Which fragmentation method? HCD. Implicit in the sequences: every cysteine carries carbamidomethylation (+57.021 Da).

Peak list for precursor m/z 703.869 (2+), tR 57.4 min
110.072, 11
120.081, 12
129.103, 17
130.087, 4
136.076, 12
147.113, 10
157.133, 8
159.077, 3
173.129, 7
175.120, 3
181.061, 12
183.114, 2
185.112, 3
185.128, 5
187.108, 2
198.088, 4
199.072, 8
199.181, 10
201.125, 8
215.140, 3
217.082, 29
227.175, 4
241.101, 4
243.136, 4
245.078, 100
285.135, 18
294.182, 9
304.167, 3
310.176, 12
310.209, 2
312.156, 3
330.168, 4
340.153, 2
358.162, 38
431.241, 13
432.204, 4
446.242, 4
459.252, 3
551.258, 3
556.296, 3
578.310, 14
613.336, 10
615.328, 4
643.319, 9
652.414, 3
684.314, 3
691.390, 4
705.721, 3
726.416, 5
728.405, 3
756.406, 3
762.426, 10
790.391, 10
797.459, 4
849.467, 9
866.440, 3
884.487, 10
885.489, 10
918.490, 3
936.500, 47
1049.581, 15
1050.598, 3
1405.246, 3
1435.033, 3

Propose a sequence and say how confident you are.
DELISSAIFHFK
Confidence: confident

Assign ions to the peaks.
147.113 is y_1 | 294.182 is y_2 | 431.241 is y_3 | 578.310 is y_4 | 691.390 is y_5 | 762.426 is y_6 | 849.467 is y_7 | 936.500 is y_8 | 1049.581 is y_9 | 245.078 is b_2 | 358.162 is b_3 | 129.103 is y_1-H2O | 130.087 is y_1-NH3 | 918.490 is y_8-H2O | 340.153 is b_3-H2O | 217.082 is a_2 | 330.168 is a_3 | 157.133 is int. AI-CO | 159.077 is int. SA | 173.129 is int. IS-CO | 183.114 is int. IS-H2O | 185.128 is int. AI | 199.181 is int. LI-CO | 201.125 is int. IS | 215.140 is int. EL-CO | 227.175 is int. LI | 243.136 is int. EL | 285.135 is int. FH | 432.204 is int. FHF | 110.072 is immonium H | 120.081 is immonium F

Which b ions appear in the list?
b2 and b3.

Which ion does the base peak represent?
m/z 245.078: b_2, the first 2 residues (DE), charge 1+.

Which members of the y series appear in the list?
y1, y2, y3, y4, y5, y6, y7, y8 and y9.

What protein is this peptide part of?
Interferon-induced protein with tetratricopeptide repeats 5 (IFIT5, Q13325), residues 317 to 328.